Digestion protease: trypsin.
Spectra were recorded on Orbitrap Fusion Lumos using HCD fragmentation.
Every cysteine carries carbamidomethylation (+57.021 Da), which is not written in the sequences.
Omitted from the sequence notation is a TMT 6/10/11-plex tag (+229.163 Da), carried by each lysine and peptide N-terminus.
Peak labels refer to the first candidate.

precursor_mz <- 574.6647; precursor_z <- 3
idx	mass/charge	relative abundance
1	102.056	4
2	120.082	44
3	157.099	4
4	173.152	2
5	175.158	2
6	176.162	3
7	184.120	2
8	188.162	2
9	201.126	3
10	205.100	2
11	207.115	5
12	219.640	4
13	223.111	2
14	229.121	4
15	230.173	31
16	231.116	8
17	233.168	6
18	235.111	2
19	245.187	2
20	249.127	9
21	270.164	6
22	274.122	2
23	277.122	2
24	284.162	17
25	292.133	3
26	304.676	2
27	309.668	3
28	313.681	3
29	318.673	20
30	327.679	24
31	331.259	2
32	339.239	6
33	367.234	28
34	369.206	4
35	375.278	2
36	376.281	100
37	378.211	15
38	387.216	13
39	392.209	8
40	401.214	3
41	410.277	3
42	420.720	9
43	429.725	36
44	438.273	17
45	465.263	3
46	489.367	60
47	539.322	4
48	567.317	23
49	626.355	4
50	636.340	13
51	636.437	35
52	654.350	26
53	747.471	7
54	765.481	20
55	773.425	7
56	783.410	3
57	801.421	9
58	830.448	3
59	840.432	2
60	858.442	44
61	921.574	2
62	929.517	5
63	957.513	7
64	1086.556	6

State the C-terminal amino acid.
K = lysine.

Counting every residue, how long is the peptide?
It contains 11 residues.

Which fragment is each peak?
m/z 102.056: immonium E
m/z 120.082: immonium F
m/z 157.099: GV internal
m/z 184.120: b1++
m/z 201.126: VE-CO internal
m/z 205.100: FG internal
m/z 207.115: SF-CO internal
m/z 219.640: b2++
m/z 229.121: VE internal
m/z 230.173: whole tag
m/z 235.111: SF internal
m/z 245.187: y2++
m/z 249.127: EF-CO internal
m/z 274.122: SFG-H2O internal
m/z 277.122: EF internal
m/z 284.162: b3++
m/z 292.133: SFG internal
m/z 318.673: b4-H2O++
m/z 327.679: b4++
m/z 339.239: a1
m/z 367.234: b1
m/z 376.281: y1
m/z 392.209: b5-H2O++
m/z 401.214: b5++
m/z 410.277: a2
m/z 420.720: b6-H2O++
m/z 429.725: b6++
m/z 438.273: b2
m/z 489.367: y2
m/z 539.322: a3
m/z 567.317: b3
m/z 626.355: a4
m/z 636.340: b4-H2O
m/z 636.437: y3
m/z 654.350: b4
m/z 747.471: y4-H2O
m/z 765.481: y4
m/z 773.425: a5
m/z 783.410: b5-H2O
m/z 801.421: b5
m/z 830.448: a6
m/z 840.432: b6-H2O
m/z 858.442: b6
m/z 921.574: y6
m/z 929.517: a7
m/z 957.513: b7
m/z 1086.556: b8

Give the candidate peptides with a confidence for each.
HAESFGVEFLK
Confidence: secure

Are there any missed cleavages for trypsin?
Zero missed sites.

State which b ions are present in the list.
b1, b2, b3, b4, b5, b6, b7 and b8.